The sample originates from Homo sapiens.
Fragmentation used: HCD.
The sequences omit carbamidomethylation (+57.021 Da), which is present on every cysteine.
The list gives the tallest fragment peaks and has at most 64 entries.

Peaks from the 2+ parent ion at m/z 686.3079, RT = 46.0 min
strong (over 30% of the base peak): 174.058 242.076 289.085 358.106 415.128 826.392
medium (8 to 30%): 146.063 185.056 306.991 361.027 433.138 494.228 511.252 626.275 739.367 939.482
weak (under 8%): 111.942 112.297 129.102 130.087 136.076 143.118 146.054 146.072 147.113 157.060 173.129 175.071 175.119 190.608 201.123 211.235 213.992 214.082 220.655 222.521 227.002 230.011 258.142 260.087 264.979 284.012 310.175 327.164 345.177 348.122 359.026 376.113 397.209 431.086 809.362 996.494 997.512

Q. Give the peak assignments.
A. 129.102 is y1-H2O, 130.087 is y1-NH3, 136.076 is imm. Y, 146.063 is a1, 147.113 is y1, 173.129 is internal IS-CO, 174.058 is b1, 201.123 is internal IS, 242.076 is internal DSG-H2O, 258.142 is internal SGI, 260.087 is internal DSG, 289.085 is b2, 310.175 is y2, 345.177 is internal SGIS, 348.122 is a3, 358.106 is b3-H2O, 376.113 is b3, 397.209 is y3, 415.128 is b4-H2O, 433.138 is b4, 494.228 is y4-NH3, 511.252 is y4, 626.275 is y5, 739.367 is y6, 809.362 is y7-NH3, 826.392 is y7, 939.482 is y8, 996.494 is y9

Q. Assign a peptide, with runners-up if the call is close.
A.
  (ac)-MDSGISLDNSYK - near certain, 99%

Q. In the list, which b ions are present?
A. b1, b2, b3 and b4.

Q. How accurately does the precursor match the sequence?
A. A theoretical m/z of 686.3085 puts the error at -0.8 ppm.

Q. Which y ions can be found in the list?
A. y1, y2, y3, y4, y5, y6, y7, y8 and y9.

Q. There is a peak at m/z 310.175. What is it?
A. The ion observed at m/z 310.175 is y2. It represents the last 2 residues (YK), charge 1+.